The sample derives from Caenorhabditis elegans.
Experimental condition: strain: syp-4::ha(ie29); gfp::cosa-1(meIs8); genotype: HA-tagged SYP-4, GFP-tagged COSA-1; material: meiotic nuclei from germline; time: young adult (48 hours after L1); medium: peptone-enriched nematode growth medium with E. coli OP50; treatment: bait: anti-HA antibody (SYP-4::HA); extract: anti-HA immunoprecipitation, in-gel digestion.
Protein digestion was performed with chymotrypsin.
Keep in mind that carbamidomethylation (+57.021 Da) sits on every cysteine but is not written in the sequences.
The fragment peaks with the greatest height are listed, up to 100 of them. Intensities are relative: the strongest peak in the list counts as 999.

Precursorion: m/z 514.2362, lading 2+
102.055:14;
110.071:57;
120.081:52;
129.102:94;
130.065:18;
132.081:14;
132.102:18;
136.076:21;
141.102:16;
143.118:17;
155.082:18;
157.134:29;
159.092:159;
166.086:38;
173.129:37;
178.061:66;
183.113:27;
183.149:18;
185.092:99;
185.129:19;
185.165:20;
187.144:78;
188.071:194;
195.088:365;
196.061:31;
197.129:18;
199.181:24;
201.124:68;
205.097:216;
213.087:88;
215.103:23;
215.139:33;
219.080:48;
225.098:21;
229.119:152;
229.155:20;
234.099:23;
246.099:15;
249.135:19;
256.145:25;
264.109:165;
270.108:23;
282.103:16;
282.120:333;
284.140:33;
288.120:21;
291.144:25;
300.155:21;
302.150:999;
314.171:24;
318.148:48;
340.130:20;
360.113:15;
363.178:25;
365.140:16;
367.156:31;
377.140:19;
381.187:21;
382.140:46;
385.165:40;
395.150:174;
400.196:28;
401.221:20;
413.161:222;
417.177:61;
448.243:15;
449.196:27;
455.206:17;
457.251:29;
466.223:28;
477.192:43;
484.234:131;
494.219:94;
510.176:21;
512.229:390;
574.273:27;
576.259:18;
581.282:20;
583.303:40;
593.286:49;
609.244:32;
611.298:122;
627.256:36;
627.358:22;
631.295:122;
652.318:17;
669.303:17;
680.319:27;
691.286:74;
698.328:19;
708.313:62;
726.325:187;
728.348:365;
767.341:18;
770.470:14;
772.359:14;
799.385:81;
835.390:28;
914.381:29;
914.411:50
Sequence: GHSMVVDPW (99%)
Modified residues: none; Error: -1.4 ppm; Intensity explained: 66%; Bond coverage: 7 of 8; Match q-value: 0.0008; Neutral mass: 1026.458 Da
Annotation: 110.071 is imm(H) | 159.092 is imm(W) | 185.092 is int(DP-CO) | 195.088 is b2 | 205.097 is y1 | 213.087 is int(DP) | 215.103 is int(VD) | 219.080 is int(SM) | 225.098 is int(HS) | 264.109 is b3-H2O | 282.120 is b3 | 284.140 is y2-H2O | 302.150 is y2 | 314.171 is int(VVD) | 318.148 is int(SMV) | 385.165 is a4 | 395.150 is b4-H2O | 413.161 is b4 | 417.177 is y3 | 455.206 is int(HSMV) | 484.234 is a5 | 494.219 is b5-H2O | 512.229 is b5 | 583.303 is a6 | 593.286 is b6-H2O | 611.298 is b6 | 698.328 is a7 | 708.313 is b7-H2O | 726.325 is b7 | 728.348 is y6-H2O